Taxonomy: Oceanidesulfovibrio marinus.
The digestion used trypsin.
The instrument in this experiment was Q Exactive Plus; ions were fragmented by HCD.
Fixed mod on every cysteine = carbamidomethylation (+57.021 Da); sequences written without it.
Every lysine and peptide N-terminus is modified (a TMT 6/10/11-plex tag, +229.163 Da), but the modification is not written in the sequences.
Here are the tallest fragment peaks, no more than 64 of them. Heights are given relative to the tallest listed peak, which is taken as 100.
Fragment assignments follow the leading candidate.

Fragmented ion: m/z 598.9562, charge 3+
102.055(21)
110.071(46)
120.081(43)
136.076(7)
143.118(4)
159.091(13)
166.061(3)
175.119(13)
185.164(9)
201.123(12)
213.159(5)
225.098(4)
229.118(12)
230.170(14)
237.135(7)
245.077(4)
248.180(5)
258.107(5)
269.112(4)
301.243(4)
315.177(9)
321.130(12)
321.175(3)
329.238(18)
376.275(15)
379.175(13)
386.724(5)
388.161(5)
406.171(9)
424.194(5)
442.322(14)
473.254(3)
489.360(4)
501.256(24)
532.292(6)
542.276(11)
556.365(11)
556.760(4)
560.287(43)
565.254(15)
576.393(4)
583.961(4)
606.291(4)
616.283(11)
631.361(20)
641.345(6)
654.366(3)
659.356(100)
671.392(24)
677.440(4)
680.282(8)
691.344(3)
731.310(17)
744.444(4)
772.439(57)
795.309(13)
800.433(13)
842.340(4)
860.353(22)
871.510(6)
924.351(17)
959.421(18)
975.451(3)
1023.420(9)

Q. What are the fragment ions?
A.
175.119	y1
379.175	y3
565.254	y4
680.282	y5
795.309	y6
924.351	y7
1023.420	y8
473.254	b3
560.287	b4
659.356	b5
772.439	b6
871.510	b7
315.177	y3-CH4SO
501.256	y4-CH4SO
616.283	y5-CH4SO
731.310	y6-CH4SO
860.353	y7-CH4SO
959.421	y8-CH4SO
542.276	b4-H2O
641.345	b5-H2O
532.292	a4
631.361	a5
744.444	a6
102.055	imm E
159.091	imm W
230.170	cleaved tag

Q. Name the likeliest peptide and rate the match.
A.
  EGGSVIVEDDWGM(+15.99)R | very strong, 99%

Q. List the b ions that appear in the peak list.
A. b3, b4, b5, b6 and b7.